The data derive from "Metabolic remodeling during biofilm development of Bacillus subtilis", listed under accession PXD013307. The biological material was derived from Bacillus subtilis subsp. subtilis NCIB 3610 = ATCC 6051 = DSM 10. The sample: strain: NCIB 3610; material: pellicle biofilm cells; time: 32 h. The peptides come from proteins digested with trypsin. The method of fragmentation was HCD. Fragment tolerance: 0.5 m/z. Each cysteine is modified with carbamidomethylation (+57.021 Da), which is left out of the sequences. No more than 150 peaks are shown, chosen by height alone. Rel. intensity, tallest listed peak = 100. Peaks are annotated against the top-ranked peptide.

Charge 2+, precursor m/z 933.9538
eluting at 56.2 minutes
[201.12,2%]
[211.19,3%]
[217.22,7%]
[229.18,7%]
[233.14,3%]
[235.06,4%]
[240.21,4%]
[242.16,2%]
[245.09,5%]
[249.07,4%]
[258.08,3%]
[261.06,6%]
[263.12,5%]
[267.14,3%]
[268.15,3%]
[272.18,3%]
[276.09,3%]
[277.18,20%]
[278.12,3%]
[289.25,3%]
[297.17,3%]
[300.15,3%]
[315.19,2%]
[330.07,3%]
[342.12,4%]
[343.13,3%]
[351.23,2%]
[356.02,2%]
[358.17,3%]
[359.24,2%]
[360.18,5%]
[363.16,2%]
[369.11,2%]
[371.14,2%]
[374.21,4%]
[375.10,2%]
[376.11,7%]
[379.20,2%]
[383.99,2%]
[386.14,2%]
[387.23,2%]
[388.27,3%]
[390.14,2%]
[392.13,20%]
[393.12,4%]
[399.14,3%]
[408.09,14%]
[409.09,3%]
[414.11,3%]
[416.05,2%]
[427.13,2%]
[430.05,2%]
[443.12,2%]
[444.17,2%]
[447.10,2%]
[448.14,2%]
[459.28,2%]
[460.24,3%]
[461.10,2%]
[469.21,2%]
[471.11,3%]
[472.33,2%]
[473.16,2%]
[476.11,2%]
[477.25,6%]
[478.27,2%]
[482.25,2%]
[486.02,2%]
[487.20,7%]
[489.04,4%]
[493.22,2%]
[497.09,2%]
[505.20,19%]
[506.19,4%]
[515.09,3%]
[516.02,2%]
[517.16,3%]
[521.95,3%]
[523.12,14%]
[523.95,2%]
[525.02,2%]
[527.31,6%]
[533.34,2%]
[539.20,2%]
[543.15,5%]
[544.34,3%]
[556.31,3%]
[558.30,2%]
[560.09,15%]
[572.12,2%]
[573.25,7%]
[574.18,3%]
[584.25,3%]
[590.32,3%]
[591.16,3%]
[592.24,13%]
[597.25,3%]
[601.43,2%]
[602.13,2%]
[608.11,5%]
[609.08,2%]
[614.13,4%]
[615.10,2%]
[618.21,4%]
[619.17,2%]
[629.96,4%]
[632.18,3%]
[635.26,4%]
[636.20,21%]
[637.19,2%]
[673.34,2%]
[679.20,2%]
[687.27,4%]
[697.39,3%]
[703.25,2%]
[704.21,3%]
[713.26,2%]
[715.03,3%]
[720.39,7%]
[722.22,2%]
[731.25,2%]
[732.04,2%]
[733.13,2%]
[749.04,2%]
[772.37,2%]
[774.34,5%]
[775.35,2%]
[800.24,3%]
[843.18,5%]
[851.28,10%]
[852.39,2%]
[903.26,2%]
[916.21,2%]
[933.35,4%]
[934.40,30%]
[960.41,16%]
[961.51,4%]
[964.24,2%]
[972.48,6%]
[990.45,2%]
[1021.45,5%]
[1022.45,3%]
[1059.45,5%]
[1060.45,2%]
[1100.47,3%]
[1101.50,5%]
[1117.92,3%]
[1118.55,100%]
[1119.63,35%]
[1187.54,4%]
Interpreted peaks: y2 +EK at 276.09; y5 +STQ at 592.24; y6 +Q at 720.39; y7 +M at 851.28; y9 +GI at 1021.45; y10 +P at 1118.55; y10 2+ at 560.09; b3 +LDF at 376.11; b5 +EM at 636.20; y2-H2O at 258.08; y3-H2O at 386.14; y6-NH3 at 703.25; y10-H2O at 1100.47; y10-NH3 at 1101.50; b3-H2O at 358.17; b5-H2O at 618.21; b6-H2O at 731.25; a2 at 201.12; b4 or y4 at 505.20; b5-H2O M+1 at 619.17; b5 M+1 at 637.19; y7 M+1 at 852.39; y9 M+1 at 1022.45; y10 M+1 at 1119.63
Peptide call: LDFEMIPGIMQSTQEK
Certainty: 0.99
Modifications: none | Molecular formula: C81H131N19O27S2 | Calculated mass: 1865.8903 Da | Mass error: +1.5 ppm | Matched intensity: 36% | Cleavages seen: 8 of 15 | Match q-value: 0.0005 | From protein: Polyketide biosynthesis 3-hydroxy-3-methylglutaryl-ACP synthase PksG (pksG, P40830) | Neutral mass: 1865.893 Da